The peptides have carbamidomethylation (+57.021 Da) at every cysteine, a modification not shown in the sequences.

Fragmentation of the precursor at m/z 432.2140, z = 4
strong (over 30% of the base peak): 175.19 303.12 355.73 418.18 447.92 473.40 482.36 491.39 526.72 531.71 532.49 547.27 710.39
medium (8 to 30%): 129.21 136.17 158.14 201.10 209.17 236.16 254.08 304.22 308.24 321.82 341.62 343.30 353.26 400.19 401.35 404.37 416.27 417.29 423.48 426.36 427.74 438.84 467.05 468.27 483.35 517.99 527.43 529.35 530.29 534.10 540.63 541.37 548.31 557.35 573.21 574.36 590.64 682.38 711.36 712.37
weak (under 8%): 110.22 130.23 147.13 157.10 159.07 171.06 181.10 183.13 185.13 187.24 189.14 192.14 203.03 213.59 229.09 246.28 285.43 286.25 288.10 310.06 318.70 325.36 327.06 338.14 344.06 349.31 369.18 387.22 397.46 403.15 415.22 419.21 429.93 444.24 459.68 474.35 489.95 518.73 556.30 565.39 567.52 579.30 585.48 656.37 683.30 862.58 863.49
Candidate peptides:
1) MRDGIHPSSVVEDGAR [99%]
Explained intensity: 43% | From protein: Acyl-[acyl-carrier-protein]--UDP-N-acetylglucosamine O-acyltransferase (lpxA, A0A2N9AIM4) | Protein's organism: Methylorubrum extorquens | Neutral mass: 1724.827 Da | Stretches of unproven order: M1-R2, G4-I5
Identified fragments:
175.19	y1
246.28	y2
303.12	y3
418.18	y4
547.27	y5
288.10	b2
403.15	b3
573.21	b5
710.39	b6
355.73	b6^2+
404.37	b7^2+
447.92	b8^2+
491.39	b9^2+
590.64	b11^2+
157.10	y1-H2O
158.14	y1-NH3
400.19	y4-H2O
556.30	b5-NH3
438.84	b8-H2O^2+
482.36	b9-H2O^2+
682.38	a6
427.74	precursor-H2O^4+
419.21	y4 iso1
548.31	y5 iso1
711.36	b6 iso1

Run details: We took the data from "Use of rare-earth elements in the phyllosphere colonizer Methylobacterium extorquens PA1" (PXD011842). Organism(s): Methylorubrum extorquens PA1. Sample conditions: strain: PA1; material: bacterial cells. Proteins were digested with trypsin. Spectra from Orbitrap Fusion, fragmentation method HCD. MS2 resolution: low (0.5 m/z tolerance).